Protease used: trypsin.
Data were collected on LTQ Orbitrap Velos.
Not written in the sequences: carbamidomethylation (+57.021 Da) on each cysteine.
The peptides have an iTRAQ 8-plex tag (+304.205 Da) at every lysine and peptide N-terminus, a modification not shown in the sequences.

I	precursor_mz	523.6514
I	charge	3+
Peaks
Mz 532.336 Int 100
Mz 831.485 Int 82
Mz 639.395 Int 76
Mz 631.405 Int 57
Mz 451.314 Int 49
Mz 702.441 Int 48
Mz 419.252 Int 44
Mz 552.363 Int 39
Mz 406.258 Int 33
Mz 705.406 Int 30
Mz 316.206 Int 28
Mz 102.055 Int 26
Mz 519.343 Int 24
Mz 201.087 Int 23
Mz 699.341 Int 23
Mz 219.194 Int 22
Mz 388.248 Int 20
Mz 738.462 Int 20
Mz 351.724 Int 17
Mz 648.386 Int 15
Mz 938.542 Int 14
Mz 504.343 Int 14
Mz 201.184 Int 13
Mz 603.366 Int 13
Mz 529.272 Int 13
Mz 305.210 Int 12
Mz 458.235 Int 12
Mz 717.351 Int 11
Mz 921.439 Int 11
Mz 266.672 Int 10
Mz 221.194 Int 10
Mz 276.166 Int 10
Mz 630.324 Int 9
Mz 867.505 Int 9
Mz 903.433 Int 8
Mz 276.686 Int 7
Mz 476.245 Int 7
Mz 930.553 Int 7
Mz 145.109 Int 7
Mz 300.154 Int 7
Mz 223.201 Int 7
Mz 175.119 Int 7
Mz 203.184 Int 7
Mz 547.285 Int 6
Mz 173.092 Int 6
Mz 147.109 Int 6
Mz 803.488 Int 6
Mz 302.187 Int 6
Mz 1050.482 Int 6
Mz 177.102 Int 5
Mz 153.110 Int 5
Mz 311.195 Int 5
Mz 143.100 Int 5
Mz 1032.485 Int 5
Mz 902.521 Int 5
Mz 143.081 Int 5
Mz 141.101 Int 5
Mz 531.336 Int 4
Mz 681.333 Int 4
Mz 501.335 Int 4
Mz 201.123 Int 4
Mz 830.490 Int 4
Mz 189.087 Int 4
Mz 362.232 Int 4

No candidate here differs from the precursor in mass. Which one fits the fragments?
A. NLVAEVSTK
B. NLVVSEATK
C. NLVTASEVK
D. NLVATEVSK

Selected: A, NLVAEVSTK.

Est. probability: 0.99
Fragment assignments:
- 102.055: imm(E)
- 173.092: int. AE-CO
- 189.087: int. ST
- 201.087: int. AE
- 276.686: y2++
- 300.154: int. VAE
- 305.210: whole tag
- 311.195: y3-H2O++
- 419.252: b1
- 451.314: y1
- 504.343: a2
- 532.336: b2
- 552.363: y2
- 631.405: b3
- 639.395: y3
- 702.441: b4
- 738.462: y4
- 803.488: a5
- 831.485: b5
- 867.505: y5
- 930.553: b6
- 938.542: y6